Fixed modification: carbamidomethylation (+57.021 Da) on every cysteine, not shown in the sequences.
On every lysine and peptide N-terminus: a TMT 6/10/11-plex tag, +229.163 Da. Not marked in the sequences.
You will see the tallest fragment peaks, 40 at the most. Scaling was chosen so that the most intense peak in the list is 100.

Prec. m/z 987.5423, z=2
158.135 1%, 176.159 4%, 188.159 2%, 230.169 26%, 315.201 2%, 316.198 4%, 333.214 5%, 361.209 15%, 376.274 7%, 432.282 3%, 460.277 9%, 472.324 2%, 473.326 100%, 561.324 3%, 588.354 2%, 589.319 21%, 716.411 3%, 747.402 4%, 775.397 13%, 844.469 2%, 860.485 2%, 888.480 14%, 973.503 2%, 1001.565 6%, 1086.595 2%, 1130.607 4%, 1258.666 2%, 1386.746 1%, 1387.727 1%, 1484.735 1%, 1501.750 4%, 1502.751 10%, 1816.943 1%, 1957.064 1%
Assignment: MVEWLLEQGADPK, confident, 99%
Elemental formula: C84[13C]8H146N18[15N]2O25S | Precursor mass error: +0.1 ppm | Intensity explained: 89% | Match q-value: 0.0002 | From protein: Myotrophin (NEMVEDRAFT_v1g242297, A7S233) | Taxon: Nematostella vectensis | Order not shown by the fragments: G9-A10
Peak annotations:
y_2 473.326
intact tag 230.169
b_3 589.319
b_1 361.209
b_5 888.480
b_4 775.397
b_2 460.277
y_1 376.274
b_6 1001.565
a_1 333.214
b_7 1130.607
a_4 747.402
b_11 1501.750
y_5 716.411
a_2 432.282
a_3 561.324
y_8 1086.595
a_5 860.485
y_3 588.354
y_7 973.503
b_8 1258.666
y_6 844.469
b_11-NH3 1484.735

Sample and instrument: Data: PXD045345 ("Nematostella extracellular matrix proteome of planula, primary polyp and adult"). Sample: Nematostella vectensis. Sample conditions: material: decellularized mesoglea (extracellular matrix). Proteins were cut into peptides with trypsin. The instrument used was Q Exactive.